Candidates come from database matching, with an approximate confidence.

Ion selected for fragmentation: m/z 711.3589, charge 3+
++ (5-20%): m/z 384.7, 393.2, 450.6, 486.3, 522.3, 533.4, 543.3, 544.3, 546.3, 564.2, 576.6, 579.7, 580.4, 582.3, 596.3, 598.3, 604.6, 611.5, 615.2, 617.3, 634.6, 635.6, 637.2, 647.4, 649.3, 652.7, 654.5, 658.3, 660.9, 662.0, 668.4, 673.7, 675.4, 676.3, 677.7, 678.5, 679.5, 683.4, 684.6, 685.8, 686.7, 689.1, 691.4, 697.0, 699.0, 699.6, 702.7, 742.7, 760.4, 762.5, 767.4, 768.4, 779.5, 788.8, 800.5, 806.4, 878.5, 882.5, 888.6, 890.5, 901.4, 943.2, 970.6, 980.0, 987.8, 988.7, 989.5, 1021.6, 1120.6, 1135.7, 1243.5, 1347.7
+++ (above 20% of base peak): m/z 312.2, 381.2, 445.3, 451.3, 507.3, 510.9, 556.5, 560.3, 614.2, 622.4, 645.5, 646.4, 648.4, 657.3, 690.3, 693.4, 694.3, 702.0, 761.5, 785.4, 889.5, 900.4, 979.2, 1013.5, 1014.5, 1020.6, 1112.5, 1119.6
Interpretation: (+304.21)-IDDLQMVLN(+0.98)QTEDHR
Confidence: 99%
Chemical formula: C83[13C]7H147N23[15N]2O32S; Calculated mass: 2131.0540 Da; Share of listed intensity explained: 46%; Cleavages seen: 10 of 14; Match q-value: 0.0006; Source protein: V-type proton ATPase 116 kDa subunit a 1 (ATP6V0A1, Q93050); Protein positions: 265-279; Taxon: Homo sapiens; Neutral mass: 2131.055 Da; Order taken from the database: I1-D2, T11-D13, H14-R15
What each peak is:
- y2, 312.2
- b5 2+, 445.3
- y7 2+, 450.6
- y8 2+, 507.3
- b6 2+, 510.9
- b2, 533.4
- b7 2+, 560.3
- y10 2+, 622.4
- b3, 648.4
- b3 13C, 649.3
- y5, 657.3
- y5 13C, 658.3
- b4, 761.5
- b4 13C, 762.5
- y6-H2O, 767.4
- y6, 785.4
- y13 2+, 800.5
- b5, 889.5
- b5 13C, 890.5
- y7, 900.4
- y7 13C, 901.4
- y8, 1013.5
- y8 13C, 1014.5
- b6, 1020.6
- b6 13C, 1021.6
- y9, 1112.5
- b7, 1119.6
- b7 13C, 1120.6
- y10, 1243.5
- b9, 1347.7

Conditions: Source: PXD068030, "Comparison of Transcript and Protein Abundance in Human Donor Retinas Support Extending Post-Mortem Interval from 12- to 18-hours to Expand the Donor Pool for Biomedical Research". The sample derives from Homo sapiens. Protein digestion was performed with trypsin. These are CID spectra acquired on Orbitrap Eclipse. Fragment tolerance: 0.5 m/z.